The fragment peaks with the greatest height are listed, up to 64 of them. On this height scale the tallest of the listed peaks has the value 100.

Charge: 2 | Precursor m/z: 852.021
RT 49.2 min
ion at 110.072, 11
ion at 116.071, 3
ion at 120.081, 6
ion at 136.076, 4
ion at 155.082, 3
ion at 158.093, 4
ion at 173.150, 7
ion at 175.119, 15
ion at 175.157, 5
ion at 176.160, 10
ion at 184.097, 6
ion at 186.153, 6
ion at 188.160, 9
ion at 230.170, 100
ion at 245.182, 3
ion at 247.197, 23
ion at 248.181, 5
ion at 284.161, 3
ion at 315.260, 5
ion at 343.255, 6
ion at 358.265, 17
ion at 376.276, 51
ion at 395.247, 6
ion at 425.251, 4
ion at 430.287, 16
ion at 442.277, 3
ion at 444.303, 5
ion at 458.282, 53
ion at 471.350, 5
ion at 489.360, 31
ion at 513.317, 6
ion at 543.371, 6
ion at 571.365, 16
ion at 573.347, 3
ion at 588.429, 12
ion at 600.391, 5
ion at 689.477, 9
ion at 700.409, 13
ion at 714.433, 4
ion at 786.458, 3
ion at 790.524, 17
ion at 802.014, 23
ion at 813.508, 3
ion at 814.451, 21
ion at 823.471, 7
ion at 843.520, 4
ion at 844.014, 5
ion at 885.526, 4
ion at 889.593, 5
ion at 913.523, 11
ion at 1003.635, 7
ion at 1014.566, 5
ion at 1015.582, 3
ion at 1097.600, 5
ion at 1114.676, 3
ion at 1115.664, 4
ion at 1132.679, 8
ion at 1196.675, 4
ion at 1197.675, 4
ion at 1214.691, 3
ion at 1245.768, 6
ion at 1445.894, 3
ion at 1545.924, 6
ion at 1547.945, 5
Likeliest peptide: [+229.1629]-K[+100.0160]IENVTTVLK[+229.1629]
Confidence: 90%
Modifications: a TMT 6/10/11-plex tag on the N-terminus, succinylation on K1 and a TMT 6/10/11-plex tag on K10
Monoisotopic mass: 1702.0282 Da
Explained intensity: 65%
Cleavages seen: 9 of 9
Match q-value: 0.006
From protein: Titin (Ttn, A2ASS6)
Measured neutral mass: 1702.027 Da
Residues whose order the peaks leave open: none
Explained peaks:
m/z 230.170: whole tag
m/z 358.265: y1-H2O
m/z 376.276: y1
m/z 430.287: a1
m/z 458.282: b1
m/z 471.350: y2-H2O
m/z 489.360: y2
m/z 543.371: a2
m/z 571.365: b2
m/z 588.429: y3
m/z 689.477: y4
m/z 700.409: b3
m/z 786.458: a4
m/z 790.524: y5
m/z 814.451: b4
m/z 885.526: a5
m/z 889.593: y6
m/z 913.523: b5
m/z 1003.635: y7
m/z 1014.566: b6
m/z 1097.600: b7-H2O
m/z 1114.676: y8-H2O
m/z 1132.679: y8
m/z 1196.675: b8-H2O
m/z 1197.675: b8-H2O iso1
m/z 1214.691: b8
m/z 1245.768: y9

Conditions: The sample analysed here came from Mus musculus. Experimental condition: strain: C57BL/6 background; material: tibialis anterior muscle; health: mixed: healthy and Duchenne muscular dystrophy models; time: 16 weeks of age; multiplexed genotypes: wild type, mdx, mdx52 (3 mice each); fraction: IEF fraction 52. Protease used: trypsin. MS/MS on Q Exactive, fragmentation by HCD.